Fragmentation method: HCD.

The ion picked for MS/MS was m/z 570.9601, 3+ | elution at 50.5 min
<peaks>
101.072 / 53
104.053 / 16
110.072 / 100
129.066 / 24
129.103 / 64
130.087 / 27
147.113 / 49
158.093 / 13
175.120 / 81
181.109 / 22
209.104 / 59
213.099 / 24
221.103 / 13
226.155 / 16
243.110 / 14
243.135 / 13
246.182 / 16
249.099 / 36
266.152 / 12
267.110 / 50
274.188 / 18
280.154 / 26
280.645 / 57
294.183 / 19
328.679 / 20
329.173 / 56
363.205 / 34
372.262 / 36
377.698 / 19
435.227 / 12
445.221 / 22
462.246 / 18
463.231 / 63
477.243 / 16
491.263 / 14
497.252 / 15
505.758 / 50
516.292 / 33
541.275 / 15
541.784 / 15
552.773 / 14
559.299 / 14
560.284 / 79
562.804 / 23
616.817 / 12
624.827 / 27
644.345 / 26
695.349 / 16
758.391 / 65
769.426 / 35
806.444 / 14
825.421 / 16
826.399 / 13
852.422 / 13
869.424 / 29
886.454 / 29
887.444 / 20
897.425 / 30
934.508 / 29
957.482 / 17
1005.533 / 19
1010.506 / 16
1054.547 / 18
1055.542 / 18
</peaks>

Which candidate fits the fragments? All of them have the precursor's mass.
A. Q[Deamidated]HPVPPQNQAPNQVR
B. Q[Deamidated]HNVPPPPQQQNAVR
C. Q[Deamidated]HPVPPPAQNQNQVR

C

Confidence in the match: 0.99
Assignments:
mz,ion
101.072,imm(Q)
110.072,imm(H)
158.093,y1-NH3
175.120,y1
243.110,internal QN
249.099,b2-H2O
266.152,internal PPA
267.110,b2
274.188,y2
280.645,b5 2+
294.183,internal PVP
329.173,b6 2+
363.205,internal PPPA
377.698,b7 2+
445.221,b4-H2O
463.231,b4
477.243,b9 2+
491.263,internal PPPAQ
516.292,y4
560.284,b5
624.827,y11 2+
644.345,y5
758.391,y6
825.421,b8
869.424,y7-NH3
886.454,y7
957.482,y8
1054.547,y9
1055.542,y9 iso1